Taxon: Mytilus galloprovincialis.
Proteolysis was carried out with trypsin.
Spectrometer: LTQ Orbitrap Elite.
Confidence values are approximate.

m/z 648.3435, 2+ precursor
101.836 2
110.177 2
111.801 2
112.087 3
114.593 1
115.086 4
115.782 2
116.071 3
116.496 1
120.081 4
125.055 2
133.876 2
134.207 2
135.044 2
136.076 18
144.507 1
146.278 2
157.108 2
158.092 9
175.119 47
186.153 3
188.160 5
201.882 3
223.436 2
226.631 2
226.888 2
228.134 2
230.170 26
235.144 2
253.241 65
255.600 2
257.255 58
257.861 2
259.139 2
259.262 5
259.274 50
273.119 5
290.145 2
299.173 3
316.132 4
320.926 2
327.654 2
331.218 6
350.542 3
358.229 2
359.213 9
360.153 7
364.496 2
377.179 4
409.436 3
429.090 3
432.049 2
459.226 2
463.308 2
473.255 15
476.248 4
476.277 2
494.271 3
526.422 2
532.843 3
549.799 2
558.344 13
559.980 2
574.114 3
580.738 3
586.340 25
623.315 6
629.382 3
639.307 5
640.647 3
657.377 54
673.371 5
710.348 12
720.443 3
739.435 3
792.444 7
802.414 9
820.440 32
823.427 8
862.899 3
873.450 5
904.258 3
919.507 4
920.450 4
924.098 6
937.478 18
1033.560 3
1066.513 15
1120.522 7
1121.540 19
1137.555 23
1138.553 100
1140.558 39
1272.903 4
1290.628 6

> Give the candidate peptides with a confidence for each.
(tmt)-ENLAYVSDR, confident, 99%

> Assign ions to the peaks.
- 112.087: R-NH3 immonium
- 136.076: Y immonium
- 157.108: y1-H2O
- 158.092: y1-NH3
- 175.119: y1
- 230.170: whole tag
- 273.119: y2-NH3
- 290.145: y2
- 299.173: internal NLA
- 331.218: a1
- 359.213: b1
- 360.153: y3-NH3
- 377.179: y3
- 459.226: y4-NH3
- 473.255: b2
- 476.248: y4
- 558.344: a3
- 586.340: b3
- 629.382: a4
- 639.307: y5
- 657.377: b4
- 710.348: y6
- 792.444: a5
- 820.440: b5
- 823.427: y7
- 919.507: b6
- 920.450: y8-NH3
- 937.478: y8

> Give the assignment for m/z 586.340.
m/z 586.340 is assigned as b3, that is, the first 3 residues (ENL), charge 1+.